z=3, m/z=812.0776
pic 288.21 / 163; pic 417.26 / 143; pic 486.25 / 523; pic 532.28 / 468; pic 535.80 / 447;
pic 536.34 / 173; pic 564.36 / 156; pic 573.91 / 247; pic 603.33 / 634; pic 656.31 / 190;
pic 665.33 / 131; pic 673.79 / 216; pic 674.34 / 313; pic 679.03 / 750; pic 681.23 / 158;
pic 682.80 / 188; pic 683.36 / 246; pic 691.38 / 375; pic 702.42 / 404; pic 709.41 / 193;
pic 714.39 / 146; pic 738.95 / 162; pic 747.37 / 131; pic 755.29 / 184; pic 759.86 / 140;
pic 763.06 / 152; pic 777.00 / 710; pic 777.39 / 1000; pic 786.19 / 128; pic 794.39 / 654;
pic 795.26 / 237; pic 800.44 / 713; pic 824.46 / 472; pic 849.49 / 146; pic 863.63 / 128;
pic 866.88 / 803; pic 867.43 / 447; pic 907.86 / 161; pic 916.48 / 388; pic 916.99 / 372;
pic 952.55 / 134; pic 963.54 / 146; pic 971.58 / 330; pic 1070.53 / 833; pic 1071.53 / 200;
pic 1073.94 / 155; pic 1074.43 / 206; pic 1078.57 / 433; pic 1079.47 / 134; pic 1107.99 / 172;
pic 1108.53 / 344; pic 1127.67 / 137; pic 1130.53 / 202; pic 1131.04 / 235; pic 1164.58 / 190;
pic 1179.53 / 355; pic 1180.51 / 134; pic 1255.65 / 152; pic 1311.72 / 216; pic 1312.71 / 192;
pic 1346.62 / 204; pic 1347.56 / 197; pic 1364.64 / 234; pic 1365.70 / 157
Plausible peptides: {"(tmtpro)-SFAVDFVGQTDNFVADELR": 0.99}
Mods: a TMTpro tag on the N-terminus
Chemical formula: C103[13C]7H165N25[15N]2O35
Matched intensity: 51%
Bonds covered: 15 of 18
Source protein: asparagine synthase (glutamine-hydrolyzing) (KY5_0331c, A0A291Q0T7)
Residues: 288-306
Organism: Streptomyces formicae
Neutral mass: 2433.211 Da
Order not shown by the fragments: S1-V4
Labelled peaks: 288.21 = y2 | 417.26 = y3 | 532.28 = y4 | 603.33 = y5 | 702.42 = y6 | 849.49 = y7 | 963.54 = y8 | 1078.57 = y9 | 1179.53 = y10 | 1364.64 = y12 | 682.80 = y12²⁺ | 863.63 = y15²⁺ | 709.41 = b4 | 824.46 = b5 | 971.58 = b6 | 1070.53 = b7 | 1127.67 = b8 | 564.36 = b8²⁺ | 1255.65 = b9 | 679.03 = b10²⁺ | 866.88 = b13²⁺ | 916.48 = b14²⁺ | 1073.94 = b17²⁺ | 1131.04 = b18²⁺ | 1346.62 = y12-H2O | 673.79 = y12-H2O²⁺ | 691.38 = b4-H2O | 1071.53 = b7 M+1 | 1079.47 = y9 M+1 | 1180.51 = y10 M+1 | 1347.56 = y12-H2O M+1 | 1365.70 = y12 M+1

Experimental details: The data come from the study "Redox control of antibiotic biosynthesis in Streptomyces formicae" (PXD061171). The sample material stems from Streptomyces formicae. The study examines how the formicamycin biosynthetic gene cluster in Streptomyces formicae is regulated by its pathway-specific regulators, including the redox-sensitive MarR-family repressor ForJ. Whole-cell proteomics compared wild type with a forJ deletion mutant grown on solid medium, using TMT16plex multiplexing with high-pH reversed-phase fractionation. Conditions of this sample: material: whole-cell biomass; medium: SFM agar; time: 5 days growth. The proteins had been digested by trypsin. Recorded with CID fragmentation (instrument: Orbitrap Eclipse). Fragment tolerance: 0.5 m/z.